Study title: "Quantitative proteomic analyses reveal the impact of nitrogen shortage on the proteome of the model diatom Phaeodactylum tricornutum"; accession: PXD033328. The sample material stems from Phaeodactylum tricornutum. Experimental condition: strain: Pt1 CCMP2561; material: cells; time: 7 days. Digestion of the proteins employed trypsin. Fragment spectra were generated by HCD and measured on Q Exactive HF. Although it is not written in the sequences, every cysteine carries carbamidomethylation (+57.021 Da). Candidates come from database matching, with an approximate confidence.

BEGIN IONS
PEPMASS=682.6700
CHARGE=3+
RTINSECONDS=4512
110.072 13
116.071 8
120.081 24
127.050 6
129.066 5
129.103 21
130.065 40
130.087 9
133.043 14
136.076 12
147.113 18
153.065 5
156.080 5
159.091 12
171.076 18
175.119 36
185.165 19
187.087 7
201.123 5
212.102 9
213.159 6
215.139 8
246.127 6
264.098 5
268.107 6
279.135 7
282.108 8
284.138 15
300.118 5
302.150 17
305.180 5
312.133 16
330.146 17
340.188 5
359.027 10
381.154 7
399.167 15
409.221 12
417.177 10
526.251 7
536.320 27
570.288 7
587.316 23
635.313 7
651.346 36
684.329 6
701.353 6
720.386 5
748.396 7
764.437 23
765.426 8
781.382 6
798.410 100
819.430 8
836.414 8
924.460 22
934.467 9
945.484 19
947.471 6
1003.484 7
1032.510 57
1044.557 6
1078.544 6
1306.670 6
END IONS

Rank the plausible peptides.
1. VATHPELADSTCLDTFLR (99%)

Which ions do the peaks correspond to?
y1	175.119
y4	536.320
y5	651.346
y6	764.437
y7	924.460
b4	409.221
b6	635.313
b7	748.396
b8	819.430
b9	934.467
b10-H2O	1003.484
internal-PEL	340.188
internal-PELAD	526.251
imm. H	110.072
imm. F	120.081
imm. C(cam)	133.043